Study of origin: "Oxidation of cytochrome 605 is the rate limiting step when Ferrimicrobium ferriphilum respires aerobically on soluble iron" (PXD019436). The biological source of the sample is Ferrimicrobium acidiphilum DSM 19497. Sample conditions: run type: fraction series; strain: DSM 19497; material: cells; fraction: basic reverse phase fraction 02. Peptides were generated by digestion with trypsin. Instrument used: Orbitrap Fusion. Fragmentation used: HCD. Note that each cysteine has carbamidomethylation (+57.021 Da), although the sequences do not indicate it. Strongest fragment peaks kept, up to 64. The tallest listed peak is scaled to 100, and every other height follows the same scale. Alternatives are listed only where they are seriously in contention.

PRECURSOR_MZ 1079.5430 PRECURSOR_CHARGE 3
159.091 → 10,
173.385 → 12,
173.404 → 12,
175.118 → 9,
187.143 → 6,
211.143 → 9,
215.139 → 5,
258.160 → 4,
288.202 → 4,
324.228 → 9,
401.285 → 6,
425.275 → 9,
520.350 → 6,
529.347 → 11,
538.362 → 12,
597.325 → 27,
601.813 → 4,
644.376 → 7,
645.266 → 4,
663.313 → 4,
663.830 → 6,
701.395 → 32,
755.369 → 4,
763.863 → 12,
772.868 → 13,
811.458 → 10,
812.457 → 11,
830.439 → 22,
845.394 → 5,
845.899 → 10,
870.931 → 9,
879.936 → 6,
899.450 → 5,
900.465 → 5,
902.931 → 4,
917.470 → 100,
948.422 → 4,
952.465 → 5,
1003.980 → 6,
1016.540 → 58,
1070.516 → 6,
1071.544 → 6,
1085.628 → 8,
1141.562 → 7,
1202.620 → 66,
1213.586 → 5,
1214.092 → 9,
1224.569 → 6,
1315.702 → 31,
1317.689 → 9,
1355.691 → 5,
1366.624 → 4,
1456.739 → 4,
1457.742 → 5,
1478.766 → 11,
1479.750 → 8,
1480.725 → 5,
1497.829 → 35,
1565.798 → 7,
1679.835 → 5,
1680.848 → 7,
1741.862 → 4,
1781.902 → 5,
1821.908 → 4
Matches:
#1 TIPLIGTDPGTSMATTNSYLWVSEGDQLLR | 99%
Molecular formula: C142H226N36O48S
Precursor mass error: +0.0 ppm
Matched intensity: 67%
Protein match: Uncharacterized protein (FEAC_22360, A0A0D8FUV7)
Protein's organism: Ferrimicrobium acidiphilum
Fragment ions: 159.091 [imm(W)], 175.118 [y1], 187.143 [a2], 211.143 [int IP], 215.139 [b2], 288.202 [y2], 324.228 [int IPL], 401.285 [y3], 425.275 [b4], 520.350 [b5-H2O], 529.347 [y4], 538.362 [b5], 597.325 [int PLIGTD], 601.813 [y10++], 644.376 [y5], 701.395 [y6], 811.458 [b8], 830.439 [y7], 917.470 [y8], 1016.540 [y9], 1202.620 [y10], 1213.586 [y22++], 1214.092 [y22++ 13C], 1315.702 [y11], 1355.691 [b14], 1456.739 [b15], 1457.742 [b15 13C], 1478.766 [y12], 1565.798 [y13], 1679.835 [y14], 1680.848 [y14 13C]